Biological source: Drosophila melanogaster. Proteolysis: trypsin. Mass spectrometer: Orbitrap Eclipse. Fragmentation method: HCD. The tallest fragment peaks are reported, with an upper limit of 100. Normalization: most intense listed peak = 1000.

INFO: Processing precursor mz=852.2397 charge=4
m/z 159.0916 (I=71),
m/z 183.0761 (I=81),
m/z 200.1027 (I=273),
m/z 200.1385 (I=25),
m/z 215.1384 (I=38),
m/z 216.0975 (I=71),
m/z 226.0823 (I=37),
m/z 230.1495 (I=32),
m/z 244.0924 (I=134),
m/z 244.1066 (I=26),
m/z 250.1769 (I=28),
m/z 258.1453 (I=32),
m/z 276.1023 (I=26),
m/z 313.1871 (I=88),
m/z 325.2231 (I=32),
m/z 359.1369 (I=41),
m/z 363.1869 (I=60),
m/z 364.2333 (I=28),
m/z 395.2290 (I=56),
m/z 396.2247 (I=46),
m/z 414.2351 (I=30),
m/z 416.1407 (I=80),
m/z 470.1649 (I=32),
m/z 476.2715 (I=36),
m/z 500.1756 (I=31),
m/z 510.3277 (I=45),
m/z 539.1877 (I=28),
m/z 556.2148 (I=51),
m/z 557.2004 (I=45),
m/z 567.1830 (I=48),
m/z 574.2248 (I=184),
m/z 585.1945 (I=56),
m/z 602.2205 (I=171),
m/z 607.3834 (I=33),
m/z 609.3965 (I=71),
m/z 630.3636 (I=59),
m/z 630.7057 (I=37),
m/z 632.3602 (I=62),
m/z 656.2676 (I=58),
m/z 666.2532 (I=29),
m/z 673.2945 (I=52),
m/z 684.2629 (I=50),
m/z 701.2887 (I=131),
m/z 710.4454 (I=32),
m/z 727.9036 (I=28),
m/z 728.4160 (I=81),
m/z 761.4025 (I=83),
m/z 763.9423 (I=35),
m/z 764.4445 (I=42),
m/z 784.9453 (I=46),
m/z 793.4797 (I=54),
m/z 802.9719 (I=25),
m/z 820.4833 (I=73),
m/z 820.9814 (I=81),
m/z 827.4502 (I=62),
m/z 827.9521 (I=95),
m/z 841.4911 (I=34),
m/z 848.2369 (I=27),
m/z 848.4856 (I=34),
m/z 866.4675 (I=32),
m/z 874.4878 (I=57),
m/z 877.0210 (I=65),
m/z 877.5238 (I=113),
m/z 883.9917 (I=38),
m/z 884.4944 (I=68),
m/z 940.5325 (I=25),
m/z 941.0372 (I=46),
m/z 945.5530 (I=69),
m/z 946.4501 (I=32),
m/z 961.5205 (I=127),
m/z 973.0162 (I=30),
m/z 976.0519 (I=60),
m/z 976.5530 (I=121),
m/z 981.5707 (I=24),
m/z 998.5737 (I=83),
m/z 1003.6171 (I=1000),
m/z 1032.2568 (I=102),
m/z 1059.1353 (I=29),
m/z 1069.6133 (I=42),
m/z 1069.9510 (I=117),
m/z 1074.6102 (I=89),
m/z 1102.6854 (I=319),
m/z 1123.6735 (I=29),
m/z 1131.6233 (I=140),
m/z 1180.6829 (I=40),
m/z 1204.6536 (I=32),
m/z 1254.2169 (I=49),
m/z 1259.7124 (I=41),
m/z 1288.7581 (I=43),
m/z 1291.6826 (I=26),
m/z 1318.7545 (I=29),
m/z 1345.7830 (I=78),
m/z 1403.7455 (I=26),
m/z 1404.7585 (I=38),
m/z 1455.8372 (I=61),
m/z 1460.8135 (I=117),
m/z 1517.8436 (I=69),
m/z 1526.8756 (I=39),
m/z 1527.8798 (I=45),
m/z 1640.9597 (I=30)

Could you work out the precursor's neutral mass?
M = (m/z − 1.00728) × 4 = 3404.930 Da.

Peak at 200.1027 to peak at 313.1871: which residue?
A residue mass of 113.0841, that of leucine or isoleucine (L/I), matches the observed gap of 113.0844.

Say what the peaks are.
| m/z | ion |
|---|---|
| 363.1869 | y3 +SEK |
| 476.2715 | y4 +L |
| 632.3602 | y6 +GV |
| 761.4025 | y7 +E |
| 874.4878 | y8 +L |
| 961.5205 | y9 +S |
| 1074.6102 | y10 +L |
| 1131.6233 | y11 +G |
| 1259.7124 | y12 +K |
| 630.3636 | y12^2 |
| 1455.8372 | y14 +PV |
| 728.4160 | y14^2 |
| 1526.8756 | y15 +A |
| 763.9423 | y15^2 |
| 820.4833 | y16^2 +I |
| 877.0210 | y17^2 +L |
| 945.5530 | y18^2 +H |
| 630.7057 | y18^3 |
| 1069.6133 | y31^3 |
| 200.1027 | b2 +AQ |
| 313.1871 | b3 +L |
| 414.2351 | b4 +T |
| 1403.7455 | b14 |
| 827.4502 | b16^2 +IH |
| 883.9917 | b17^2 +L |
| 940.5325 | b18^2 +I |
| 976.0519 | b19^2 +A |
| 258.1453 | y2-H2O |
| 183.0761 | b2-NH3 |
| 396.2247 | b4-H2O |
| 325.2231 | internal PVK |
| 364.2333 | internal LIH |
| 764.4445 | y15^2 13C |
| 820.9814 | y16^2 13C |
| 827.9521 | b16^2 13C |
| 877.5238 | y17^2 13C |
| 884.4944 | b17^2 13C |
| 941.0372 | b18^2 13C |
| 976.5530 | b19^2 13C |
| 1069.9510 | y31^3 13C |
| 1404.7585 | b14 13C |
| 1527.8798 | y15 13C |

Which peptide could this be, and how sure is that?
AQLTGSITKFDGALIHLIAPVKGLSLEGVLSEK, confident, 99%
Further peaks fit a co-eluting peptide: NEDGWVPLSVLVTFK (2+), giving b2 244.0924, y3 395.2290, b4 416.1407, b5 602.2205, y5 607.3834, b6 701.2887, y7 793.4797, y9 1003.6171, y10 1102.6854, y11 1288.7581, y12 1345.7830, y13 1460.8135